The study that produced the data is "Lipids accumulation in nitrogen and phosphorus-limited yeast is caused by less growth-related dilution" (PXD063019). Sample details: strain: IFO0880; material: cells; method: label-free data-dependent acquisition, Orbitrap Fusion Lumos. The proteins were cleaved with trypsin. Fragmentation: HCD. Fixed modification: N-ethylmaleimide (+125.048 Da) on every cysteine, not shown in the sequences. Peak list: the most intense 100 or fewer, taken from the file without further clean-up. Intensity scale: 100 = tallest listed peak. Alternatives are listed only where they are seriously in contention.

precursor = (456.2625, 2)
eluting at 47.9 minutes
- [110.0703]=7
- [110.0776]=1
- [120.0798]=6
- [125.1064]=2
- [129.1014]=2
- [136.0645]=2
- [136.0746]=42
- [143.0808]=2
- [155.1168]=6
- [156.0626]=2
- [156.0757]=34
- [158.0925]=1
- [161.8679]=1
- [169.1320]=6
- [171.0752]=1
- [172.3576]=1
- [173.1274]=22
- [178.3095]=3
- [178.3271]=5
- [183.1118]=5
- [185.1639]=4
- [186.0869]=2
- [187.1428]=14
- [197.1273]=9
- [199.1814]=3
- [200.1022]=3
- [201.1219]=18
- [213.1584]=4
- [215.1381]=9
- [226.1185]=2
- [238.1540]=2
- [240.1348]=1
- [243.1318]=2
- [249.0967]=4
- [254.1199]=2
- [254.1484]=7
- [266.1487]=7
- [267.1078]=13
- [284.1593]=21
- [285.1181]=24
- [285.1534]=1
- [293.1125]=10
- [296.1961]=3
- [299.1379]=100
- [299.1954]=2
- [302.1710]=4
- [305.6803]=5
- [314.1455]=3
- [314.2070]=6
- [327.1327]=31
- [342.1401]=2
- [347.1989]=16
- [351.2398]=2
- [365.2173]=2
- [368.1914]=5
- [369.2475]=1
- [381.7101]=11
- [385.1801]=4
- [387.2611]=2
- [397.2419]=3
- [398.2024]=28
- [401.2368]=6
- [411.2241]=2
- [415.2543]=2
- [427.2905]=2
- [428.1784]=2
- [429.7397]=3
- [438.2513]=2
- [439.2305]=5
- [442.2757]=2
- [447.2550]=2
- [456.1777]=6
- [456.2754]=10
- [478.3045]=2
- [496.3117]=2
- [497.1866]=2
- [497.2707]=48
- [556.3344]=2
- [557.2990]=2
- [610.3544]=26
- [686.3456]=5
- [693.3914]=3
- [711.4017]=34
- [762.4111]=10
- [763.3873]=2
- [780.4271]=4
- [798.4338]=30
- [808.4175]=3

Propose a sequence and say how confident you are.
1) LSTLVIEH (99%)

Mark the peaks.
110.0703 = imm. H | 156.0757 = y1 | 173.1274 = a2 | 183.1118 = b2-H2O | 185.1639 = LV-CO internal | 187.1428 = TL-CO internal | 197.1273 = TL-H2O internal | 201.1219 = b2 | 213.1584 = LV internal | 215.1381 = TL internal | 240.1348 = y4-H2O^2 | 243.1318 = IE internal | 267.1078 = y2-H2O | 284.1593 = b3-H2O | 285.1181 = y2 | 296.1961 = TLV-H2O internal | 302.1710 = b3 | 305.6803 = y5^2 | 314.2070 = TLV internal | 347.1989 = y6-H2O^2 | 387.2611 = a4 | 397.2419 = b4-H2O | 398.2024 = y3 | 401.2368 = STLV internal | 415.2543 = b4 | 427.2905 = TLVI internal | 447.2550 = precursor-H2O^2 | 496.3117 = b5-H2O | 497.2707 = y4 | 610.3544 = y5 | 693.3914 = y6-H2O | 711.4017 = y6 | 780.4271 = y7-H2O | 798.4338 = y7